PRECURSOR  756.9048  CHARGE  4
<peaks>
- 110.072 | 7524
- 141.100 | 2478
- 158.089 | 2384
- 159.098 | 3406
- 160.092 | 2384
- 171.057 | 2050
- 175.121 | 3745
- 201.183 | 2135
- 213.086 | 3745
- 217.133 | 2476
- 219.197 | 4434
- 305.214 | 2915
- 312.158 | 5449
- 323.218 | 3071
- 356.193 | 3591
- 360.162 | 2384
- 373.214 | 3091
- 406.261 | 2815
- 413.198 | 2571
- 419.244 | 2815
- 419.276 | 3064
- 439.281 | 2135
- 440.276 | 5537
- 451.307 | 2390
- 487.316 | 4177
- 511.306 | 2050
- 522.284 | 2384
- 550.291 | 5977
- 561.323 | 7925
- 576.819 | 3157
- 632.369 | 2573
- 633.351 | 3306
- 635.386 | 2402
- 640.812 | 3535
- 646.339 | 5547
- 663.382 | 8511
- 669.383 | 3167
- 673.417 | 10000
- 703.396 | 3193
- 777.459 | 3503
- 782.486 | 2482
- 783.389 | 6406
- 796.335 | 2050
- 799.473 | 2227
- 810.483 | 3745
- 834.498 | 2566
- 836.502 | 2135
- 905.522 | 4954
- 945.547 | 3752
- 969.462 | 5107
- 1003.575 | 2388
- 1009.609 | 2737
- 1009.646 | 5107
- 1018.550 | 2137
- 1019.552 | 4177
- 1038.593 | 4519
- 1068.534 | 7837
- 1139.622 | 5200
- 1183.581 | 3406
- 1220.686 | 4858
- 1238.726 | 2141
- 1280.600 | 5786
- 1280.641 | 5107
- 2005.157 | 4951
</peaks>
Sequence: (+304.21)-TVPAHVETVVLFFPDVWHC(+57.02)LPTR
Match probability: 0.99
Monoisotopic mass: 3023.5998 Da
Precursor error: -3.2 ppm
Explained intensity: 48%
Residues whose order the peaks leave open: V2-A4, V6-E7, L11-F12, C19-L20, P21-T22
Assigned peaks: 175.121 is y1, 373.214 is y3, 646.339 is y5, 783.389 is y6, 969.462 is y7, 1068.534 is y8, 1183.581 is y9, 1280.600 is y10, 640.812 is y10++, 406.261 is b1, 673.417 is b4, 810.483 is b5, 1038.593 is b7, 1139.622 is b8, 1238.726 is b9, 669.383 is b10++, 799.473 is b12++, 356.193 is y3-NH3, 487.316 is b2-H2O, 561.323 is b8-H2O++, 1220.686 is b9-H2O, 1019.552 is b16-H2O++, 213.086 is internal PD, 110.072 is immonium H, 305.214 is whole tag

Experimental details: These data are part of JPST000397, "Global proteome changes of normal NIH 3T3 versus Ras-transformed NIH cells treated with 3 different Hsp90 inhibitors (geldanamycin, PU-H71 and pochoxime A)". Material from Mus musculus was analysed. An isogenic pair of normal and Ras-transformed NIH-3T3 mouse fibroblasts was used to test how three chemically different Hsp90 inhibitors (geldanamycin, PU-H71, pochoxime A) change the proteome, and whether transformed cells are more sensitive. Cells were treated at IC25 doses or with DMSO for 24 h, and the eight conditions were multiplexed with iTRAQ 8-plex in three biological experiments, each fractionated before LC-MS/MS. Sample conditions: material: cultured fibroblast cells; time: 24 h treatment; medium: DMEM with 10% fetal bovine serum; mixed in run: normal NIH-3T3 and Ras-transformed NIH-3T3 cells treated with vehicle (DMSO), geldanamycin, PU-H71 or pochoxime A. Enzyme: trypsin. Instrument: TripleTOF 5600.